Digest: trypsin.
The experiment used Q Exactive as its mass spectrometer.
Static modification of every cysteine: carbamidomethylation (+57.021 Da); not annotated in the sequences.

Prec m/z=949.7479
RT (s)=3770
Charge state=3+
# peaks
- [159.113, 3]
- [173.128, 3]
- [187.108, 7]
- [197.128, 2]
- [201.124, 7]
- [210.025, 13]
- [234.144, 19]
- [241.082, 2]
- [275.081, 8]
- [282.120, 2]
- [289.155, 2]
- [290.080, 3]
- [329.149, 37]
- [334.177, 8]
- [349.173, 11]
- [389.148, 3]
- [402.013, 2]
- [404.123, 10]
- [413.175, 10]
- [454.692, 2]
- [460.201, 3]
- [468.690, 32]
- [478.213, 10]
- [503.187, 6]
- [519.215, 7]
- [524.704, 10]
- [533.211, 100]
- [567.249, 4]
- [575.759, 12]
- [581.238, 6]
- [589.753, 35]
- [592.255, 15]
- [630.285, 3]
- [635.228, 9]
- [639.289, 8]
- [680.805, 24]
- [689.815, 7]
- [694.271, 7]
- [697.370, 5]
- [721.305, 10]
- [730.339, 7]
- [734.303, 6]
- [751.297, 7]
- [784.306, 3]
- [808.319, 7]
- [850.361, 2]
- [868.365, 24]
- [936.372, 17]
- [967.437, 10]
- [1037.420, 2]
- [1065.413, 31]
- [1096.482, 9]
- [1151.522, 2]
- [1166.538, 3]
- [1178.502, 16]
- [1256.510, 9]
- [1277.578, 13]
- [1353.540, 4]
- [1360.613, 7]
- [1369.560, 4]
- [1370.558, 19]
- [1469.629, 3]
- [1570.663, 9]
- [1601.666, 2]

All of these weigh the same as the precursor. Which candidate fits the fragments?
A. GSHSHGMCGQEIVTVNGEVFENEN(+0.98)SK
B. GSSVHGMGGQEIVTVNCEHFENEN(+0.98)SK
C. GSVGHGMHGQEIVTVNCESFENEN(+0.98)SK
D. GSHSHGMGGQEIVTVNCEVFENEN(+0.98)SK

Choice D, GSHSHGMGGQEIVTVNCEVFENEN(+0.98)SK. Matched fragment ions of the b and y series: 10 for A, 7 for B, 6 for C and 25 for D.

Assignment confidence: 99%
Fragment ions: 234.144 -> y2, 349.173 -> y3, 478.213 -> y4, 592.255 -> y5, 721.305 -> y6, 868.365 -> y7, 967.437 -> y8, 1096.482 -> y9, 1256.510 -> y10, 1370.558 -> y11, 1469.629 -> y12, 1570.663 -> y13, 282.120 -> b3, 694.271 -> b7, 751.297 -> b8, 808.319 -> b9, 936.372 -> b10, 468.690 -> b10^2, 1065.413 -> b11, 533.211 -> b11^2, 1178.502 -> b12, 589.753 -> b12^2, 1277.578 -> b13, 639.289 -> b13^2, 689.815 -> b14^2, 460.201 -> y4-H2O, 850.361 -> y7-H2O, 1353.540 -> y11-NH3, 524.704 -> b11-NH3^2, 581.238 -> b12-NH3^2, 630.285 -> b13-H2O^2, 1360.613 -> b14-H2O, 680.805 -> b14-H2O^2, 730.339 -> b15-H2O^2, 1037.420 -> a11, 173.128 -> VT-CO internal, 201.124 -> VT internal, 275.081 -> NC internal, 290.080 -> CE internal, 389.148 -> CEV internal, 404.123 -> NCE internal